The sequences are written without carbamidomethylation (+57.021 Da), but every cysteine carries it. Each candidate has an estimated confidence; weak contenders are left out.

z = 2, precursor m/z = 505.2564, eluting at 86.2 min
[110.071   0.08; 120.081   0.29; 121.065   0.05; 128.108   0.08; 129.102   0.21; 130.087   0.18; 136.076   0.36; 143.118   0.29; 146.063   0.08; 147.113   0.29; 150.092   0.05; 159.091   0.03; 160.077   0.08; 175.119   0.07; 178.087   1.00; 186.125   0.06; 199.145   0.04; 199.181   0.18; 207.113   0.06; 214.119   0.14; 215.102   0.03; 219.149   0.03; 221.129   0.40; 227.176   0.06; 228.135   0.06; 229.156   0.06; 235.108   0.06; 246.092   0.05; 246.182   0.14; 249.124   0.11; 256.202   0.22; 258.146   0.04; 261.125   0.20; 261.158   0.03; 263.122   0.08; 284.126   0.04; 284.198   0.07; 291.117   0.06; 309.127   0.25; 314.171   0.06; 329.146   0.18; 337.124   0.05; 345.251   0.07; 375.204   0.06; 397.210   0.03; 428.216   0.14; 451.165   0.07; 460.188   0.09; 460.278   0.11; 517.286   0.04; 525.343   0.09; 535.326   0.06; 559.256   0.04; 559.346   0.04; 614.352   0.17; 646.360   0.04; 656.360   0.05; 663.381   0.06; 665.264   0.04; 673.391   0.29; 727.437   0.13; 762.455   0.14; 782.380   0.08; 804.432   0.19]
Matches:
- [+42.0106]-YMNVDVVK	probable, 85%
Mods: acetylation on the N-terminus; Chemical formula: C45H72N10O14S; Share of listed intensity explained: 53%; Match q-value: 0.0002; Order not shown by the fragments: none
Peak assignments:
y1-18 129.102
y1-17 130.087
imm Y 136.076
y1 147.113
a1 178.087
int NV-28 186.125
int VV 199.145
int NV 214.119
int VD 215.102
y2-17 229.156
int MN 246.092
y2 246.182
a2 309.127
int VDV 314.171
int NVD 329.146
b2 337.124
y3 345.251
int NVDV 428.216
b3 451.165
int MNVD 460.188
y4 460.278
y5 559.346
y6-17 656.360
b5 665.264
y6 673.391
y7 804.432

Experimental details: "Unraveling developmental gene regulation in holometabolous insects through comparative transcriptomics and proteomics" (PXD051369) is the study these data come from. organism=Bombyx mori. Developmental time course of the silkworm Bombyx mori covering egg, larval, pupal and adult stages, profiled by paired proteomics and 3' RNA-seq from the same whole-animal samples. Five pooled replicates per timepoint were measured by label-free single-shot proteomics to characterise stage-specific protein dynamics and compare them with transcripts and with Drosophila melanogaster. Conditions of this sample: material: whole animal; time: pupa, day 3 post-pupation; stage: pupa. Proteins were digested with trypsin. Which instrument and fragmentation? Orbitrap Exploris 480 and HCD.